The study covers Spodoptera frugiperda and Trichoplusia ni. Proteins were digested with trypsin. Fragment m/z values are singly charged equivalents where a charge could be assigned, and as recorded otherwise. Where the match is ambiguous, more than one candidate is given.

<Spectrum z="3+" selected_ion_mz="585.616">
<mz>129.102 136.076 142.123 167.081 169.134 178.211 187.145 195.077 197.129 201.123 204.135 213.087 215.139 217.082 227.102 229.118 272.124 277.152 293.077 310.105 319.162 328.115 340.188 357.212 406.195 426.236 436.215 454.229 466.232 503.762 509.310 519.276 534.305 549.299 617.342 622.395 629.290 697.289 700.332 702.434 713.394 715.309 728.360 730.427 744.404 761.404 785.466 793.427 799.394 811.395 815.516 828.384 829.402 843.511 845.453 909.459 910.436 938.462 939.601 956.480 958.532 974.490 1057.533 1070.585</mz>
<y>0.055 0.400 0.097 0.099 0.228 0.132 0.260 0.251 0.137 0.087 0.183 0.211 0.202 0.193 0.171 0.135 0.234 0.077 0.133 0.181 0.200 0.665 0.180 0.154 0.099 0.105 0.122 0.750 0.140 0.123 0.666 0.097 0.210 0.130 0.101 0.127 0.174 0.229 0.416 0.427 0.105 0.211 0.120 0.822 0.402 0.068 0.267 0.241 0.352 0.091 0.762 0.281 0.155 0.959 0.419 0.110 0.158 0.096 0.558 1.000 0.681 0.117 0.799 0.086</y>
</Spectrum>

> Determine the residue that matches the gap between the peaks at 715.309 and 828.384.
Gap: 113.075 | Match: leucine or isoleucine (L/I) | Residue mass: 113.084

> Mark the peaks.
y(2) (204.135); y(3) (319.162); y(4) (466.232); y(5) (629.290); y(6) (700.332); y(7) (799.394); b(6) (715.309); b(7) (828.384); y(1)-H2O (129.102); y(8)-H2O (909.459); y(8)-NH3 (910.436); b(6)-H2O (697.289); imm Y (136.076)

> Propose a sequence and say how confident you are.
EQREDGLQVAYFDGK
Certainty: very strong

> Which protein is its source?
[histone H4]-lysine(20) N-methyltransferase (LOC118275217, A0A2H1V4P2, Spodoptera frugiperda), residues 171 to 185 (other genes whose proteins hold it: 1).

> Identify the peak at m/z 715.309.
m/z 715.309: b(6), the first 6 residues (EQREDG), charge 1+.

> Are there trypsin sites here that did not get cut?
After R3; 1 in total.